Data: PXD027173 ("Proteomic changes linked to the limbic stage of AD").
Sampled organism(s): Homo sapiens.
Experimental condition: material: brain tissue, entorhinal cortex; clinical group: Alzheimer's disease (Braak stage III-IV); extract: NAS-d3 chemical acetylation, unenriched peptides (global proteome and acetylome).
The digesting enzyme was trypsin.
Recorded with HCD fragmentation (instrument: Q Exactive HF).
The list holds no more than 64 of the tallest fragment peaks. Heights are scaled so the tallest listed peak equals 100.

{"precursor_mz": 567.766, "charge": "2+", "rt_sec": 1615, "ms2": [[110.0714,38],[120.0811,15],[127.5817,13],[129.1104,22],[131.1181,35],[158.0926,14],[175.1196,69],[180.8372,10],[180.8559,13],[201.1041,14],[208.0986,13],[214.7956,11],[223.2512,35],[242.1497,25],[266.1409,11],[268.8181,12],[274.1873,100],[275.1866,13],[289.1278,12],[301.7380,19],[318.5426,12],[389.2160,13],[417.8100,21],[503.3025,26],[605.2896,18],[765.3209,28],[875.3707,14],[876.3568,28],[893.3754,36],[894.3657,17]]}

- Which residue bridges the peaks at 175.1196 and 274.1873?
  The gap is 99.0677, which matches valine (V), residue mass 99.0684.

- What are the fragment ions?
  175.1196: y1 +R
274.1873: y2 +V
389.2160: y3 +D
605.2896: y5 +TD
765.3209: y6 +C[Carbamidomethyl]
893.3754: y7 +Q
242.1497: b2 +IQ
158.0926: y1-17
875.3707: y7-18
876.3568: y7-17

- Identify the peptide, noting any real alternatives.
  IQQC[Carbamidomethyl]TDDVR
Confidence in the match: 0.99